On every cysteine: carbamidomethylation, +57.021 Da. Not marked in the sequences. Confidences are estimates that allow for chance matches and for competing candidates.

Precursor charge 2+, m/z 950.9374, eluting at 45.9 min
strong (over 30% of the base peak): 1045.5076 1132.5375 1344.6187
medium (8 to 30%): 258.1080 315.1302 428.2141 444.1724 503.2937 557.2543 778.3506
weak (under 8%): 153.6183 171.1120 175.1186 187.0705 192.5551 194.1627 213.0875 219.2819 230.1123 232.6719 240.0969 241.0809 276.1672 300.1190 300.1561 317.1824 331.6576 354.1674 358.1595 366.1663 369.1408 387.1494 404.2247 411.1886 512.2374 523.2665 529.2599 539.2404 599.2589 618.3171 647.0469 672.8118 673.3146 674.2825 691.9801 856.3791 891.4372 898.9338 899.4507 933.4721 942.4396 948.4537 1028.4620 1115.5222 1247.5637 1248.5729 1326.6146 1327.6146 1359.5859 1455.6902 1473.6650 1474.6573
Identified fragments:
175.1186 y1
276.1672 y2
404.2247 y3
503.2937 y4
618.3171 y5
778.3506 y6
891.4372 y7
948.4537 y8
1045.5076 y9
1132.5375 y10
1247.5637 y11
1344.6187 y12
672.8118 y12^2
1473.6650 y13
171.1120 b2
300.1561 b3
428.2141 b4
557.2543 b5
856.3791 b8
1115.5222 y10-NH3
1326.6146 y12-H2O
411.1886 b4-NH3
539.2404 b5-H2O
529.2599 a5
187.0705 internal GE
213.0875 internal PD
230.1123 internal QT
240.0969 internal EQ-H2O
258.1080 internal EQ
300.1190 internal PDS
315.1302 internal GEQ
369.1408 internal EQE-H2O
387.1494 internal EQE
444.1724 internal GEQE
673.3146 y12^2 13C
1248.5729 y11 13C
1327.6146 y12-H2O 13C
1474.6573 y13 13C
Top candidate: IGEQEPDSPGICDVQTR
How sure: confident
Elemental formula: C77H125N23O31S
Error: -1.6 ppm
Explained intensity: 86%
Cleavages seen: 15 of 16
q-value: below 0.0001
Protein match: Isoform GARP2 of Cyclic nucleotide-gated channel beta-1 (CNGB1, Q14028-3)
Protein positions: 276-292
Species: Homo sapiens

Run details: Sample species: Homo sapiens. The sample: material: retinal pigment epithelium, organelle-enriched fraction; clinical group: early AMD (Minnesota Grading System stage 2). Digestion of the proteins employed trypsin. Acquired on Orbitrap Fusion Lumos.